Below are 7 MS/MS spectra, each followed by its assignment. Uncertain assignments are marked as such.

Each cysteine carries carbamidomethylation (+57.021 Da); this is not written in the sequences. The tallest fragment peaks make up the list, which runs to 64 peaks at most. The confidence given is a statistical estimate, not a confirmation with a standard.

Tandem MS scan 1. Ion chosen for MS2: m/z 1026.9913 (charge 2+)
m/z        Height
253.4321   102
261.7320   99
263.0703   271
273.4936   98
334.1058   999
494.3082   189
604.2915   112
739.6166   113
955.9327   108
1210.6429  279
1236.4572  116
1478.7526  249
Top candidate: M[Oxidation]DAIQNDELFASLDDLVK (prob. 60%)
Neutral mass: 2051.968 Da
Fragment ions: {"b2": 263.07, "b3": 334.11, "y13": 1478.75}

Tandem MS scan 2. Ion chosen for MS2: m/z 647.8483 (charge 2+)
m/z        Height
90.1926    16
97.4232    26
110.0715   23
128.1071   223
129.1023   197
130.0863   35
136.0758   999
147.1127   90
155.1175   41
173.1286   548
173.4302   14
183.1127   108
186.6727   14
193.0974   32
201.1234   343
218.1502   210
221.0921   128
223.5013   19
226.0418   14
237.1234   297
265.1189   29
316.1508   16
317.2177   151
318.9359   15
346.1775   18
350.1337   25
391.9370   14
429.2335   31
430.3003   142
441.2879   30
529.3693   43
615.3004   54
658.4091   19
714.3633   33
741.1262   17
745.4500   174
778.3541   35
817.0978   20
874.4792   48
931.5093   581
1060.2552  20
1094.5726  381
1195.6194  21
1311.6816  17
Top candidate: VTYGESEVLVAK (prob. 99%)
Calculated mass: 1293.6816 Da
Mass error: +0.3 ppm
Share of listed intensity explained: 88%
Cleavages seen: 11 of 11
Taxon: Nitrososphaera viennensis
Neutral mass: 1293.682 Da
Fragment ions: {"y1-H2O": 129.10, "y1-NH3": 130.09, "immonium Y": 136.08, "y1": 147.11, "a2": 173.13, "b2-H2O": 183.11, "int YG-CO": 193.10, "b2": 201.12, "y2": 218.15, "int YG": 221.09, "int TY-CO": 237.12, "int TY": 265.12, "int SEV": 316.15, "y3": 317.22, "b3-H2O": 346.18, "int YGE": 350.13, "y8-NH3^2": 429.23, "y4": 430.30, "y5": 529.37, "y6": 658.41, "y7": 745.45, "y8": 874.48, "y9": 931.51, "y10": 1094.57, "y11": 1195.62}

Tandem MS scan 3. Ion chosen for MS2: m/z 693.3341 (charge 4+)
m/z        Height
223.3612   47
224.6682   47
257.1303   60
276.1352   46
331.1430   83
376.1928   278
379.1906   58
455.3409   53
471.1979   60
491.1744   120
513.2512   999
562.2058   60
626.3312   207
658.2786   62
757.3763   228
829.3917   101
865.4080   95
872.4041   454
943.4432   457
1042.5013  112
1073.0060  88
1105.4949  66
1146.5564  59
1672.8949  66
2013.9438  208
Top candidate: KTAIFQGGEDRHGEMAVADMIHNSR (prob. 90%)
Calculated mass: 2769.3075 Da
Mass error: -0.1 ppm
Share of listed intensity explained: 82%
Cleavages seen: 9 of 24
Taxon: Nitrososphaera viennensis
Neutral mass: 2769.307 Da
Fragment ions: {"y4^2": 257.13, "int FQ": 276.14, "y3": 376.19, "y6^2": 379.19, "y4": 513.25, "y5": 626.33, "y6": 757.38, "b15^2": 829.39, "y7": 872.40, "y8": 943.44, "y9": 1042.50, "b20^2": 1073.01, "y20^2": 1105.49, "b19": 2013.94}

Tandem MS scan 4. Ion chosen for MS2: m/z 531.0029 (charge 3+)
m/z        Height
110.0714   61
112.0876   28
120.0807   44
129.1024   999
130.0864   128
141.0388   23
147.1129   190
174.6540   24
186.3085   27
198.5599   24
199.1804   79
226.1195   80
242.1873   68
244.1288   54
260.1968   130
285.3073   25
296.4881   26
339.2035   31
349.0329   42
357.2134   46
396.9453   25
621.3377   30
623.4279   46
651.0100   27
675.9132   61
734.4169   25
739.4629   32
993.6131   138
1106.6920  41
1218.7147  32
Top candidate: IKDKIGALEHLLLK (prob. 99%)
Calculated mass: 1589.9869 Da
Mass error: +0.0 ppm
Share of listed intensity explained: 75%
Cleavages seen: 9 of 13
Taxon: Nitrososphaera viennensis
Neutral mass: 1589.987 Da
Fragment ions: {"immonium H": 110.07, "y1-H2O": 129.10, "y1-NH3": 130.09, "y1": 147.11, "b2": 242.19, "y2": 260.20, "b3-H2O": 339.20, "b3": 357.21, "y5": 623.43, "y13^2": 739.46, "y9": 993.61, "y10": 1106.69, "b11": 1218.71}

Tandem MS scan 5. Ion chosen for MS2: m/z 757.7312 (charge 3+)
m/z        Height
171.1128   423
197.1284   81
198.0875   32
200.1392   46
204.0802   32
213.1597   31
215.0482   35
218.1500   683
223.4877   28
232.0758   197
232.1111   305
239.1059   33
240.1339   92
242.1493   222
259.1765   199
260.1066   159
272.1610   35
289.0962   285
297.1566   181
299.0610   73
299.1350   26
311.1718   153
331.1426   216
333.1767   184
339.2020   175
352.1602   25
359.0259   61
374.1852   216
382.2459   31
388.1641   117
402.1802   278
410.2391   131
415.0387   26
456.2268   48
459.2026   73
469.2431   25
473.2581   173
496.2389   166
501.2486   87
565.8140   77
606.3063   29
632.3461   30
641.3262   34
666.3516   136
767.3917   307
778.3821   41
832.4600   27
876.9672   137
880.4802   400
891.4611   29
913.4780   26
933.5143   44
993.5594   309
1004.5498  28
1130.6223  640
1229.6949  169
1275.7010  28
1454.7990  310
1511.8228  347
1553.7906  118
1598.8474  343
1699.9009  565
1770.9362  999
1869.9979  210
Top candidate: LGACVATSGPGAVHLLTGLYDAK (prob. 99%)
Calculated mass: 2270.1729 Da
Mass error: -0.5 ppm
Share of listed intensity explained: 80%
Cleavages seen: 17 of 22
Taxon: Nitrososphaera viennensis
Neutral mass: 2270.172 Da
Fragment ions: {"b2": 171.11, "y2-H2O": 200.14, "int AC-CO": 204.08, "y2": 218.15, "int AC": 232.08, "int CV-CO": 232.11, "b3": 242.15, "int CV": 260.11, "int VAT": 272.16, "int GAC": 289.10, "int SGPG": 299.14, "int ACV": 331.14, "y3": 333.18, "a4": 374.19, "int GACV": 388.16, "b4": 402.18, "y4": 496.24, "b5": 501.25, "y10^2": 565.81, "y6": 666.35, "y7": 767.39, "y18-H2O^2": 876.97, "y8": 880.48, "y9": 993.56, "y10": 1130.62, "y11": 1229.69, "y14": 1454.80, "y15": 1511.82, "y16": 1598.85, "y17": 1699.90, "y18": 1770.94, "y19": 1870.00}

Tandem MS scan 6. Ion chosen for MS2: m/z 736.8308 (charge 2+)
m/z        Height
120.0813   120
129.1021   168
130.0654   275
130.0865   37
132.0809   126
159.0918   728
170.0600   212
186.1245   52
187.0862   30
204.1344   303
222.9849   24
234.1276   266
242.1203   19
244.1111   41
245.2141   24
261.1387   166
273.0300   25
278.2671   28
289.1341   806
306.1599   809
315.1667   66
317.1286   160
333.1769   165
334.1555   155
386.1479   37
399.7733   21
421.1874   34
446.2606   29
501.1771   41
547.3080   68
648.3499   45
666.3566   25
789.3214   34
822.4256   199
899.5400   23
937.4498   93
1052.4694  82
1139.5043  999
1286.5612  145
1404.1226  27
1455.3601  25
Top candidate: WFSDDSSTTLEGK (prob. 99%)
Calculated mass: 1471.6467 Da
Mass error: +0.2 ppm
Share of listed intensity explained: 64%
Cleavages seen: 10 of 12
Taxon: Nitrososphaera viennensis
Neutral mass: 1471.647 Da
Fragment ions: {"immonium F": 120.08, "y1-H2O": 129.10, "y1-NH3": 130.09, "immonium W": 159.09, "y2-H2O": 186.12, "y2": 204.13, "a2": 306.16, "y3-H2O": 315.17, "y3": 333.18, "b2": 334.16, "b3": 421.19, "y4": 446.26, "y5": 547.31, "y6": 648.35, "y8": 822.43, "y9": 937.45, "y10": 1052.47, "y11": 1139.50, "y12": 1286.56}

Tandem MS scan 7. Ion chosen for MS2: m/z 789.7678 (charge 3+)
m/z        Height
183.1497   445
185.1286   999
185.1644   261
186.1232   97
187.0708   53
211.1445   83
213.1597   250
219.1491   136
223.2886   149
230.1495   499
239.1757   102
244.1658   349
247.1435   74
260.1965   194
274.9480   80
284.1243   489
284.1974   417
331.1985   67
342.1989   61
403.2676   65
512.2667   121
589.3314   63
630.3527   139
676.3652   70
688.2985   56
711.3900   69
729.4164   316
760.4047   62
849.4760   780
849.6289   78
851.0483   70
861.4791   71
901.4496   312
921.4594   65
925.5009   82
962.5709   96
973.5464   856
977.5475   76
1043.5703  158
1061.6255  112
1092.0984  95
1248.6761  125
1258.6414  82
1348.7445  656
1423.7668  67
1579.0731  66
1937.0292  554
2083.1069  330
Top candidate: LAVFSQNAIEQLKDVKAPMHK (prob. 90%)
Calculated mass: 2366.2780 Da
Mass error: +1.5 ppm
Share of listed intensity explained: 24%
Cleavages seen: 9 of 20
Taxon: Nitrososphaera viennensis
Neutral mass: 2366.282 Da
Fragment ions: {"b2": 185.13, "b3": 284.20, "y4": 512.27, "y6": 711.39, "b7": 760.40, "y15^2": 861.48, "y8": 925.50, "y19^2": 1092.10, "y12": 1423.77, "y17": 1937.03}

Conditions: The sample was sourced from Nitrososphaera viennensis EN76. The digestion used trypsin. Measured on Q Exactive Plus. Charge deconvolution was applied to those fragments whose charge was readable.